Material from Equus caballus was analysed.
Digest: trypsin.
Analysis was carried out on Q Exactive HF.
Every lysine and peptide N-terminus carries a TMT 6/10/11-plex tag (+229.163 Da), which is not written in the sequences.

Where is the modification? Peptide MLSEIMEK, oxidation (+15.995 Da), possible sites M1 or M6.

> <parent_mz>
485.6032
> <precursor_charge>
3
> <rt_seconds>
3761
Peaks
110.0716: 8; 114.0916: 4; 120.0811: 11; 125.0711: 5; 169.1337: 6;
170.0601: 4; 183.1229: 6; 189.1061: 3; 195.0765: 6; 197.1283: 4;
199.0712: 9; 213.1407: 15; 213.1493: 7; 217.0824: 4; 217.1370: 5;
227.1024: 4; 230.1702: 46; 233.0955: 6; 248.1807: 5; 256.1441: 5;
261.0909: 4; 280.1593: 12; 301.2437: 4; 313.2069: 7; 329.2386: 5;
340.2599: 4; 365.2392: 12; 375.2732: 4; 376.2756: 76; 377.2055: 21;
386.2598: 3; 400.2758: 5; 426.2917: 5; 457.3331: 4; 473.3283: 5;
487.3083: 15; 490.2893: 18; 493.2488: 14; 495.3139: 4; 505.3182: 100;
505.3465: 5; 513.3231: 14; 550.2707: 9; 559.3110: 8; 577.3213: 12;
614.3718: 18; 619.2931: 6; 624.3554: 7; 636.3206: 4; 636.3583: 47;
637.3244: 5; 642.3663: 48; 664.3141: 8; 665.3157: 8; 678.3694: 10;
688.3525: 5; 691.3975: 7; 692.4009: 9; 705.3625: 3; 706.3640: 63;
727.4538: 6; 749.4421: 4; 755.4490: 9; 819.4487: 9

Site: M1. Peptide: M[Oxidation]LSEIMEK. Ion(s) b1 at 377.2055, y3 at 636.3583 and b4 at 706.3640: match for M1, no match for M6.

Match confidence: secure, 99%
Explained peaks: internal SE-H2O (199.0712); internal SE (217.0824); cleaved tag (230.1702); internal ME-CO (233.0955); internal ME (261.0909); y1 (376.2756); b1 (377.2055); b2-CH4SO (426.2917); y2-H2O (487.3083); b2 (490.2893); y2 (505.3182); b3-CH4SO (513.3231); b3-H2O (559.3110); b3 (577.3213); y3 (636.3583); b4-CH4SO (642.3663); a4 (678.3694); b4-H2O (688.3525); b4 (706.3640); y4 (749.4421); b5-CH4SO (755.4490); b5 (819.4487)